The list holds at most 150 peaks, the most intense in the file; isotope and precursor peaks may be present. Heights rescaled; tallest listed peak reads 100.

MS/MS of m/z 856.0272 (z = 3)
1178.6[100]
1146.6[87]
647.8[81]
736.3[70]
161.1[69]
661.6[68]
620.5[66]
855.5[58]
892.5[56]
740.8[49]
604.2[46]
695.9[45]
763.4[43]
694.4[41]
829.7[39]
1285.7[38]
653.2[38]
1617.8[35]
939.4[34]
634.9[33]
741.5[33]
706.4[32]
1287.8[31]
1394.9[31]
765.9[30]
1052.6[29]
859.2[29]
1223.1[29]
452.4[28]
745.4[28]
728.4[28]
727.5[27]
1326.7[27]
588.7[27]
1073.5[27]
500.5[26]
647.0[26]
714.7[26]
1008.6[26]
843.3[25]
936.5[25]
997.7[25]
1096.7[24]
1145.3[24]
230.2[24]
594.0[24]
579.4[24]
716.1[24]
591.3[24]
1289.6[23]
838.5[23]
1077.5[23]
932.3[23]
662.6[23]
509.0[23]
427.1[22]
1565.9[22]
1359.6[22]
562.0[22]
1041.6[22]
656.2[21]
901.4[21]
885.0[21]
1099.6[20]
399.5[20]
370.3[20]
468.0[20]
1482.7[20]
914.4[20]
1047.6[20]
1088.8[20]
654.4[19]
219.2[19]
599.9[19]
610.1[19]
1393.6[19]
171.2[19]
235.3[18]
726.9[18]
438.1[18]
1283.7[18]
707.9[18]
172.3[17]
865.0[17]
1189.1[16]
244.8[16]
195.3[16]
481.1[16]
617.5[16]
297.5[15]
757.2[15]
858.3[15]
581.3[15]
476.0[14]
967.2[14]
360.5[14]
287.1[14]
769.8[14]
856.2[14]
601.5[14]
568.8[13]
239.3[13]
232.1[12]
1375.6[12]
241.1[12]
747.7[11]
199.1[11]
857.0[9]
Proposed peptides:
  TSSDGSVEHTGDNTTGAGEGDDETVK (almost certain, 99%)
Modifications: none
Elemental formula: C99H156N30O50
Error: +0.4 ppm
Bond coverage: 9 of 25
Source protein: Tellurium resistance protein TerD (DR_2221, Q9RSA5)
Measured neutral mass: 2565.060 Da
Explained peaks:
- 1178.6: y12
- 161.1: a2
- 892.5: y8
- 763.4: b8 or y7
- 1617.8: b17
- 706.4: y6
- 591.3: y5
- 1077.5: y11
- 1088.8: y22^2
- 1393.6: y14
- 967.2: y19^2

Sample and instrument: The peptides result from digestion with trypsin. Tandem mass spectra were obtained by HCD. MS2 resolution: low (0.5 m/z tolerance).